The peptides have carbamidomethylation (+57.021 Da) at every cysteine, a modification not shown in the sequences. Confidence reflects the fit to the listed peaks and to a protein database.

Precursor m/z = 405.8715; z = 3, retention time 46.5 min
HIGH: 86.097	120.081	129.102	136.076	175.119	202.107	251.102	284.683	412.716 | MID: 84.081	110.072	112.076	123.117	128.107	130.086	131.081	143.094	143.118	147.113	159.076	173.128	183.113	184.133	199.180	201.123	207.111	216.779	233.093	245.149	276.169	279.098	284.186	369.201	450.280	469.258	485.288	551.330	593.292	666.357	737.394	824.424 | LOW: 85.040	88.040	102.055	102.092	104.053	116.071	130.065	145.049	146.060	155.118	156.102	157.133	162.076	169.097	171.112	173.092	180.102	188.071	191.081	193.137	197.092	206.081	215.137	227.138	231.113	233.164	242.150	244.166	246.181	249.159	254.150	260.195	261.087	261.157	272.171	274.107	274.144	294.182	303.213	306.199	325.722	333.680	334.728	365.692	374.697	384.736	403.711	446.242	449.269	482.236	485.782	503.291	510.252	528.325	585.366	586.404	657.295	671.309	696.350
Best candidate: DYLSADTFKR 99%
PTMs: none; Molecular formula: C54H82N14O18; Mass error: -0.4 ppm; Cleavages seen: 8 of 9; Observed mass: 1214.593 Da; Order not fixed by the main ion series: D1-Y2
Interpreted peaks: 84.081 (imm. K-NH3), 86.097 (imm. L/I), 88.040 (a1), 120.081 (imm. F), 131.081 (int SA-CO), 136.076 (imm. Y), 159.076 (int SA), 173.128 (int LS-CO), 175.119 (y1), 183.113 (int LS-H2O), 201.123 (int LS), 251.102 (a2), 261.087 (b2-H2O), 276.169 (y4++), 279.098 (b2), 303.213 (y2), 333.680 (y5++), 369.201 (y6++), 403.711 (y7-H2O++), 412.716 (y7++), 450.280 (y3), 469.258 (y8++), 551.330 (y4), 666.357 (y5), 737.394 (y6), 824.424 (y7)

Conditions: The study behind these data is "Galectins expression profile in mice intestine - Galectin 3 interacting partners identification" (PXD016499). Sample source (organism): Mus musculus. The proteins had been digested by trypsin. Note that fragmentation was by HCD.